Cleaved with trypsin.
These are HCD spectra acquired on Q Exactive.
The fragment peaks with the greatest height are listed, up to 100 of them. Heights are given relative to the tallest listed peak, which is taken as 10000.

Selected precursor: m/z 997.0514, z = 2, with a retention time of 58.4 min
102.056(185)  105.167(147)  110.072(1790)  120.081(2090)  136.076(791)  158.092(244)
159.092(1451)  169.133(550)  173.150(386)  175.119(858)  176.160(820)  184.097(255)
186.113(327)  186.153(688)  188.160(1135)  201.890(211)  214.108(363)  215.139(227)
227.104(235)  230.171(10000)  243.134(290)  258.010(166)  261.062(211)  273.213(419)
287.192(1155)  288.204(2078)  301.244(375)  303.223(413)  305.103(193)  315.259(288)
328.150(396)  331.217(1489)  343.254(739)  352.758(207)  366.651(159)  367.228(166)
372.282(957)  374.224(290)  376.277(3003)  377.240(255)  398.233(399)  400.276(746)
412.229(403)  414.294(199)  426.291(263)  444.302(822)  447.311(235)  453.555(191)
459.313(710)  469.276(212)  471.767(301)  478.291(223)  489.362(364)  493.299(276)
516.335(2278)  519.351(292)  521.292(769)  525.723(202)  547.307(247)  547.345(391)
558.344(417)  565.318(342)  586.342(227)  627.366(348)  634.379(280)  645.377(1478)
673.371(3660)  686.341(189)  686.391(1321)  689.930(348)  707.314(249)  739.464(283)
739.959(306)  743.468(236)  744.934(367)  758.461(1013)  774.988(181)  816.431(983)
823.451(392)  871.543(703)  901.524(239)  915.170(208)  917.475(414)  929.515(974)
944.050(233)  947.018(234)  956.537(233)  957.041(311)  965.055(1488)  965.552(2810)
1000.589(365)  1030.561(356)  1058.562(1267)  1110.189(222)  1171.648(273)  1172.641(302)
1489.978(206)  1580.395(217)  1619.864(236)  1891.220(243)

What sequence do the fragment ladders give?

In neutral form, the 2+ precursor at m/z 997.0514 has a mass of 1992.088 Da.

The b-ion series, read from the N-terminus, with a start of 1.007 (one proton):
b1 331.217: +330.210 = T with the terminal +229.16
b2 444.302: +113.085 = L/I
b3 558.344: +114.042 = N
b4 673.371: +115.027 = D
b5 816.431: +143.060 = E(+14.02)
b6 929.515: +113.084 = L/I
b7 1058.562: +129.047 = E
b8 1171.648: +113.086 = L/I
The last b ion falls 803.44 short of MH+ minus water, which corresponds to an unresolved gap

What the steps support is [+229.1629]-TLNDE[+14.0157]LEL[803.44 Da]; they leave the rest open. I and L are not distinguished.

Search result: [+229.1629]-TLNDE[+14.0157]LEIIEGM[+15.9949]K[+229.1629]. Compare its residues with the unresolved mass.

The gap of 803.44 is IEGM[+15.9949]K[+229.1629], calculated 803.441.
Whole peptide: calculated 1992.085 Da, measured 1992.088.

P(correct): 90%
Explained peaks: 376.277 is y1; 331.217 is b1; 444.302 is b2; 558.344 is b3; 673.371 is b4; 816.431 is b5; 929.515 is b6; 1058.562 is b7; 1171.648 is b8; 459.313 is y2-CH4SO; 516.335 is y3-CH4SO; 758.461 is y5-CH4SO; 871.543 is y6-CH4SO; 1000.589 is y7-CH4SO; 426.291 is b2-H2O; 303.223 is a1; 645.377 is a4; 901.524 is a6; 1030.561 is a7; 965.055 is precursor-CH4SO++; 102.056 is E immonium; 230.171 is cleaved tag; 965.552 is precursor-CH4SO++ 13C